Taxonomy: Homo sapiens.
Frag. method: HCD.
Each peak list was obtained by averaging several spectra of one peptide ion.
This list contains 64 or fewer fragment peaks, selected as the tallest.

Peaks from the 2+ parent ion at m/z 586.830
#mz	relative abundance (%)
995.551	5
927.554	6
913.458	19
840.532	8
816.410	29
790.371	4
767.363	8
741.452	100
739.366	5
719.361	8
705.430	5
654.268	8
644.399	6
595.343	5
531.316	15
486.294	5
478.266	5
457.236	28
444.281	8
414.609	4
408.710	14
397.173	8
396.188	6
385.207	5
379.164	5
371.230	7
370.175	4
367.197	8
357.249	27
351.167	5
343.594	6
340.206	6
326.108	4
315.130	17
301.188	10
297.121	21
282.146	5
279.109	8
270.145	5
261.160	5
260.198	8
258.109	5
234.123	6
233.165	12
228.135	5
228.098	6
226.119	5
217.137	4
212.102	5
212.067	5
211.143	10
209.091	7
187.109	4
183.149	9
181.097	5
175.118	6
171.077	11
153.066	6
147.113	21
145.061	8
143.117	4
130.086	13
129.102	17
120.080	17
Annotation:
129.10	y1-H2O
130.09	y1-NH3
145.06	b2
147.11	y1
183.15	internal-PL-CO
187.11	internal-SV
211.14	internal-PL
228.10	b3-H2O
260.20	y2
315.13	b4-H2O
357.25	y3
371.23	y7 2+
385.21	internal-TSVP
444.28	y4
531.32	y5
595.34	internal-PLSSPL
644.40	y6
741.45	y7
816.41	b9
913.46	b10
927.55	y9
Ranking: {"GSTSVPLSSPLK": "99%"}
Modifications: none
Formula: C51H89N13O18
Calculated monoisotopic mass: 1171.6449 Da
Matched intensity: 52%
Source protein: Ganglioside GM2 activator (GM2A, P17900)
Location: 70-81
Organism: Homo sapiens